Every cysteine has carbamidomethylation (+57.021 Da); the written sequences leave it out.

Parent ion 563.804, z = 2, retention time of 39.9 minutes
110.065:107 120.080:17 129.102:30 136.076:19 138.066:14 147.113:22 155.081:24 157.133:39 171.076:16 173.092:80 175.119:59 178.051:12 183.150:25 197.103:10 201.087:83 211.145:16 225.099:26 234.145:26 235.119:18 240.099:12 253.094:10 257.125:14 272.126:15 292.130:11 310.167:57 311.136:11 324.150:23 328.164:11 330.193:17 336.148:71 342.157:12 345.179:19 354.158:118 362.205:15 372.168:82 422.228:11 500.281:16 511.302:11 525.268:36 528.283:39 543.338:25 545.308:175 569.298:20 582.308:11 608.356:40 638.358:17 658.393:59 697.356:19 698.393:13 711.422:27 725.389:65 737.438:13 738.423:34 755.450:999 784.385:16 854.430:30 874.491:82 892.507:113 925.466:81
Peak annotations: 755.450: y7 | 545.308: y5 | 354.158: b3-H2O | 892.507: y8 | 874.491: y8-H2O | 372.168: b3 | 173.092: TA internal | 658.393: y6 | 175.119: y1 | 528.283: y5-NH3 | 738.423: y7-NH3 | 225.099: SH internal | 183.150: PL-CO internal | 155.081: TA-H2O internal | 235.119: HP internal | 120.080: Imm-F | 211.145: PL internal | 737.438: y7-H2O | 582.308: b5 | 197.103: SH-CO internal
Plausible peptides:
1) FSHPLPTTAR: 0.99
PTMs: none | Formula: C51H79N15O14 | Calculated mass: 1125.5931 Da | Share of listed intensity explained: 65% | Backbone bonds with an ion: 5 of 9 | From protein: Uncharacterized protein (g.12132, A0A1B6EU44) | Protein positions: 254-263 | Order not fixed by the main ion series: F1-S2, P6-A9
Probably mixed in: AEAESLYQSK, 2+, precursor 563.27. Ions: 147.113: y1 | 201.087: b2 | 234.145: y2 | 272.126: b3 | 362.205: y3 | 525.268: y4 | 638.358: y5 | 725.389: y6 | 854.430: y7 | 925.466: y8

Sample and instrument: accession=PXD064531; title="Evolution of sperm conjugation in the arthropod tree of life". Sample details: organism: Cuerna striata; material: spermatostyles (pooled from several males); extract: SDS-PAGE gel slice, in-gel tryptic digest; fraction: gel slice 2. The proteins underwent trypsin digestion. The instrument in this experiment was Orbitrap Fusion Lumos.